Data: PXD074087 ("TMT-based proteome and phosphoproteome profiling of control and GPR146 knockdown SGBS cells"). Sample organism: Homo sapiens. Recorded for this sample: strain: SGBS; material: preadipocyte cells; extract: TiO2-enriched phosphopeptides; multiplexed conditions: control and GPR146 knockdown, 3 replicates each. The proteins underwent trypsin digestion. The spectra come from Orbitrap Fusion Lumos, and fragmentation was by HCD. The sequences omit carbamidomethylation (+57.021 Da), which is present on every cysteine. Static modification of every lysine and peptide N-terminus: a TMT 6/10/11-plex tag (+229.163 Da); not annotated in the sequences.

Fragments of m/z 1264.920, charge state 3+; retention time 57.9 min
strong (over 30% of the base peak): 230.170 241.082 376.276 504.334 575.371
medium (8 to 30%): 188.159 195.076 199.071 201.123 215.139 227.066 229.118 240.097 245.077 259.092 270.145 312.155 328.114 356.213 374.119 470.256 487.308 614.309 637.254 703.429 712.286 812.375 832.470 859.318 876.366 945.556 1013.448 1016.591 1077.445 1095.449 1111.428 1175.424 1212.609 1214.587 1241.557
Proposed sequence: GS[Phospho]NSGM[Oxidation]DSNIDLTIVEDEEEESVALEQAQK as its M+1 isotope
ID confidence: 90%
Next best: none found
Calculated mass: 3790.7386 Da
Backbone bonds with an ion: 10 of 29
Organism: Homo sapiens
Stretches of unproven order: G1-G5, D7-N9, I10-V23
Assigned peaks:
| m/z | ion |
|---|---|
| 201.123 | int(ID-CO) |
| 215.139 | int(LT) |
| 227.066 | int(ED-H2O) |
| 229.118 | int(ID) |
| 230.170 | cleaved tag |
| 241.082 | int(EE-H2O) |
| 245.077 | int(ED) |
| 259.092 | int(EE) |
| 356.213 | b2-H3PO4 |
| 374.119 | int(EDE) |
| 376.276 | y1 |
| 470.256 | b3-H3PO4 |
| 487.308 | y2-NH3 |
| 504.334 | y2 |
| 575.371 | y3 |
| 614.309 | b5-H3PO4 |
| 637.254 | b4-H2O |
| 703.429 | y4 |
| 712.286 | b5 |
| 832.470 | y5 |
| 859.318 | b6 |
| 876.366 | b7-H3PO4 |
| 945.556 | y6 |
| 1016.591 | y7 |
| 1077.445 | b9-H3PO4 |
| 1111.428 | b9-CH4SO |
| 1175.424 | b9 |